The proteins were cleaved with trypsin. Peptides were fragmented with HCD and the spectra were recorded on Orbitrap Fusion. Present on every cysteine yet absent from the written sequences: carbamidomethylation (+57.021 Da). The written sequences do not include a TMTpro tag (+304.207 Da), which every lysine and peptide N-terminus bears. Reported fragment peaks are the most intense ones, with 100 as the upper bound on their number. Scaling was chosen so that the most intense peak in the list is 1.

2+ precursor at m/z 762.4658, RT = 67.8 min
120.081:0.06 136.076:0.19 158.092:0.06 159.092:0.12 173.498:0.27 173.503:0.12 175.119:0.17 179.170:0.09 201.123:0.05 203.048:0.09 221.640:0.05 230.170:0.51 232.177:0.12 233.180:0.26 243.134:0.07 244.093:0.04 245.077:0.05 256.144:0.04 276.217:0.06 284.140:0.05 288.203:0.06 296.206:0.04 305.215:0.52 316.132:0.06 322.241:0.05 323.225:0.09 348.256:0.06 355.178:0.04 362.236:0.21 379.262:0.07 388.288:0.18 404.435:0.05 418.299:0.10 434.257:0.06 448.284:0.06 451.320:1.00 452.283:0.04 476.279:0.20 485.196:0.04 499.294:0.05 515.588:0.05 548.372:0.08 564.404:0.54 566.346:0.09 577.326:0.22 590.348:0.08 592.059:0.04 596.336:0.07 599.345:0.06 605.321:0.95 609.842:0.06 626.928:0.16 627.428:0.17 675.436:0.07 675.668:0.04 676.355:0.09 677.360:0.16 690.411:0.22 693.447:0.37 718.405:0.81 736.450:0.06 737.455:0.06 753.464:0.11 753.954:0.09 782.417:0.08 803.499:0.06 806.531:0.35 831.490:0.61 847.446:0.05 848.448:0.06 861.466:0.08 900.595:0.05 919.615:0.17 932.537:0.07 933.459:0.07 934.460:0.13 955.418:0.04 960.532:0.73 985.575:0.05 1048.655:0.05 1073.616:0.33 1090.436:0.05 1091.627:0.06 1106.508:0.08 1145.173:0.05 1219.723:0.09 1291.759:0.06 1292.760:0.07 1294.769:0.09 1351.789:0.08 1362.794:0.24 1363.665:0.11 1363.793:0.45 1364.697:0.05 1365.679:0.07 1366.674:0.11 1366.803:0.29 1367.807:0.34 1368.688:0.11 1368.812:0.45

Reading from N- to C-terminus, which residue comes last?
K, that is, lysine.

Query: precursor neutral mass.
Mass (neutral) 1522.917 Da, computed as (m/z − 1.00728) × 2.

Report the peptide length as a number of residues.
8 residues.

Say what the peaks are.
y1 (451.320) | y2 (564.404) | y3 (693.447) | y4 (806.531) | y5 (919.615) | y6 (1048.655) | b1 (362.236) | b2 (476.279) | b3 (605.321) | b4 (718.405) | b5 (831.490) | b6 (960.532) | b7 (1073.616) | y3-H2O (675.436) | a2 (448.284) | a3 (577.326) | a4 (690.411) | a5 (803.499) | a6 (932.537) | p-H2O++ (753.464) | p-NH3++ (753.954) | int(EI) (243.134) | int(NE) (244.093) | cleaved tag (305.215)

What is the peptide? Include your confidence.
GNEILELK (99%)

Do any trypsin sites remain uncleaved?
Zero.

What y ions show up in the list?
y1, y2, y3, y4, y5 and y6.